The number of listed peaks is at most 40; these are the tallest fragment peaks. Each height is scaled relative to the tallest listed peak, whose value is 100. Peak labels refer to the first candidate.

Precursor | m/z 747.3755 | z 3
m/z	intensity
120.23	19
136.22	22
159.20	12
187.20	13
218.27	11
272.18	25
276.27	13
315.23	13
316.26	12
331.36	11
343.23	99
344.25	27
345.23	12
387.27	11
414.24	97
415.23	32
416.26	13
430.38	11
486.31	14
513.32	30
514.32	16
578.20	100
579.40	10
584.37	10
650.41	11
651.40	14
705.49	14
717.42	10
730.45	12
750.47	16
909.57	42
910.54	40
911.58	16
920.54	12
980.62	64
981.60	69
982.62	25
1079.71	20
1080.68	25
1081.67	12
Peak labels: imm. F (120.23) | imm. Y (136.22) | a2+ (159.20) | b2+ (187.20) | y2-H2O+ (276.27) | b4+ (387.27) | y5+ (651.40) | y6+ (750.47) | y8+ (920.54)
Best candidate: DAEAPIFQVADYGLVEDLFK [fairly high, 90%]
Modifications: none; Formula: C104H154N22O33; Precursor error: -0.1 ppm; Matched intensity: 13%; Bonds covered: 5 of 19; Taxon: Exaiptasia diaphana; Neutral mass: 2239.105 Da; Order not shown by the fragments: D1-A2, E3-A4, P5-Y12, G13-L14, E16-K20

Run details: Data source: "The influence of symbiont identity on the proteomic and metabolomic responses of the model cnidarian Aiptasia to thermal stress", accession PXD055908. The biological material was derived from Exaiptasia diaphana. The sample: material: host tissue fraction (symbionts removed). Digestion enzyme: trypsin. MS/MS on Orbitrap Fusion Lumos, fragmentation by HCD. Fragment masses are of low resolution, good to about 0.5 m/z.